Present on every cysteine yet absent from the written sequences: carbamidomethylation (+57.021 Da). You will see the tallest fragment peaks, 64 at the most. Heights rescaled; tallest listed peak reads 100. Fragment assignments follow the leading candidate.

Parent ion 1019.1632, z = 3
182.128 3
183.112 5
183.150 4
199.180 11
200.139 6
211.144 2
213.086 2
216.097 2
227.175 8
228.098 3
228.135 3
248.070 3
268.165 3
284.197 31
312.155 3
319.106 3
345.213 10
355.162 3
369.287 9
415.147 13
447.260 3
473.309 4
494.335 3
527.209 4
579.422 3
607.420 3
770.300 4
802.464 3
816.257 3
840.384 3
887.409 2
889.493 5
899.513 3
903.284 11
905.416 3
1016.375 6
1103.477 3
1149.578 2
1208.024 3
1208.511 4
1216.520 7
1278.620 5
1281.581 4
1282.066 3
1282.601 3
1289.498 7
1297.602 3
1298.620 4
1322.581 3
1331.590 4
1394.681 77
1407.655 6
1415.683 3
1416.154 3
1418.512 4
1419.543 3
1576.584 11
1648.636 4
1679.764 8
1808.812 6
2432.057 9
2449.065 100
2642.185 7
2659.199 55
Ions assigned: LP-CO internal at 183.150, a_2 at 199.180, LP internal at 211.144, SQ internal at 216.097, b_2 at 227.175, GLP internal at 268.165, b_3 at 284.197, y_3 at 345.213, PEQ internal at 355.162, y_4 at 473.309, b_5 at 494.335, PEQGD internal at 527.209, a_6 at 579.422, b_6 at 607.420, y_7 at 802.464, y_15 2+ at 840.384, y_8 at 889.493, y_20-NH3 2+ at 1103.477, y_10 at 1149.578, y_22-NH3 2+ at 1216.520, y_11 at 1278.620, y_23 2+ at 1281.581, y_12 at 1407.655, y_15 at 1679.764, y_22-NH3 at 2432.057, y_22 at 2449.065, y_24-NH3 at 2642.185, y_24 at 2659.199
Call: LLGLPLPEQGDQDGSQEEEMSSLEKPTK
Confidence: high
PTMs: none | Elemental formula: C129H211N33O50S | Theoretical neutral mass: 3054.4703 Da | Precursor error: -0.8 ppm | Bond coverage: 13 of 27 | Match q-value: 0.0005 | Measured neutral mass: 3054.468 Da

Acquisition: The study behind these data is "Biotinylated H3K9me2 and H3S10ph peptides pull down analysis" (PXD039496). Species sampled: Mus musculus. Recorded for this sample: strain: EGFP-SSC cell line; material: spermatogonial stem cell lysate; treatment: H3K9me2 peptide bait; time: 48 h differentiation co-culture; extract: biotin-streptavidin peptide pull-down, on-bead digest. Digest: trypsin. MS instrument: Orbitrap Fusion Lumos. Fragments with a clear isotope pattern were recalculated as singly charged ions.